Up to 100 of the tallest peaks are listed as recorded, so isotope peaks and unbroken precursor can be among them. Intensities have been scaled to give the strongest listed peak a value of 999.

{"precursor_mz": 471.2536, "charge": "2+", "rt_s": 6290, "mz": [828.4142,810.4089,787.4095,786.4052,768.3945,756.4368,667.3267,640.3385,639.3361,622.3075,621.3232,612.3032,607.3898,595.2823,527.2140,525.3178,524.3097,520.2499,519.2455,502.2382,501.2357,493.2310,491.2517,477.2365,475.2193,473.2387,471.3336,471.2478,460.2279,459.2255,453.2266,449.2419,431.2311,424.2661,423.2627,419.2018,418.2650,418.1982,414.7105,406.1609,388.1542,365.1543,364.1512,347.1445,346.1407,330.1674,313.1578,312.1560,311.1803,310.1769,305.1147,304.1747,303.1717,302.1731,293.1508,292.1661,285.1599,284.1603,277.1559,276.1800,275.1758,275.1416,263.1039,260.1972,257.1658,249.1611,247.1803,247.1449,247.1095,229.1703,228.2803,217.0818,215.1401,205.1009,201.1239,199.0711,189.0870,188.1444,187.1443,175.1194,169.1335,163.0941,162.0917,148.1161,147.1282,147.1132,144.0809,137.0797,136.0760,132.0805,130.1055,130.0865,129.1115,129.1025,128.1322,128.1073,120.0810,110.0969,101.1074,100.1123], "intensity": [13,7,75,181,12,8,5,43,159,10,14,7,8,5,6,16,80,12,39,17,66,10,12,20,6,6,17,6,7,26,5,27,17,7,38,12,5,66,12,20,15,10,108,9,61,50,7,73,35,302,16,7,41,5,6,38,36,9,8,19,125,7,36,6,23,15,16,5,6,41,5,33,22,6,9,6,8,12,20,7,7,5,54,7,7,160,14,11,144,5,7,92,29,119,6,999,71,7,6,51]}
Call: (+42.01)-IFDTIYK
Confidence in the match: 0.85
Elemental formula: C46H68N8O13
Error: +2.2 ppm
Matched intensity: 87%
Bonds covered: 6 of 6
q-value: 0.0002
Observed mass: 940.493 Da
Fragment matches: 147.11 = y1, 310.18 = y2, 423.26 = y3, 524.31 = y4, 639.34 = y5, 786.41 = y6, 303.17 = b2, 418.20 = b3, 519.25 = b4, 129.10 = y1-18, 130.09 = y1-17, 292.17 = y2-18, 293.15 = y2-17, 621.32 = y5-18, 622.31 = y5-17, 768.39 = y6-18, 285.16 = b2-18, 501.24 = b4-18, 128.11 = a1, 275.18 = a2, 491.25 = a4, 187.14 = TI-28 internal, 189.09 = DT-28 internal, 199.07 = DT-18 internal, 215.14 = TI internal, 217.08 = DT internal, 249.16 = IY-28 internal, 263.10 = FD internal, 277.16 = IY internal, 312.16 = DTI-18 internal, 330.17 = DTI internal, 346.14 = FDT-18 internal, 364.15 = FDT internal, 477.24 = FDTI internal, 493.23 = DTIY internal, 101.11 = imm(K), 120.08 = imm(F), 136.08 = imm(Y), 129.11 = a1 isotope, 130.11 = y1-18 isotope, 137.08 = imm(Y) isotope, 148.12 = y1 isotope, 276.18 = a2 isotope, 304.17 = b2 isotope, 311.18 = y2 isotope, 313.16 = DTI-18 internal isotope, 347.14 = FDT-18 internal isotope, 365.15 = FDT internal isotope, 419.20 = b3 isotope, 424.27 = y3 isotope, 502.24 = b4-18 isotope, 520.25 = b4 isotope, 525.32 = y4 isotope, 640.34 = y5 isotope, 787.41 = y6 isotope

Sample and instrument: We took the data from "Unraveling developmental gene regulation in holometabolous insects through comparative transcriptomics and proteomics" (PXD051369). The sample originates from Bombyx mori. Recorded for this sample: material: whole animal; time: pupa, day 3 post-pupation; stage: pupa. Digestion was done with trypsin. The measurements used Orbitrap Exploris 480 as the mass spectrometer and HCD for fragmentation.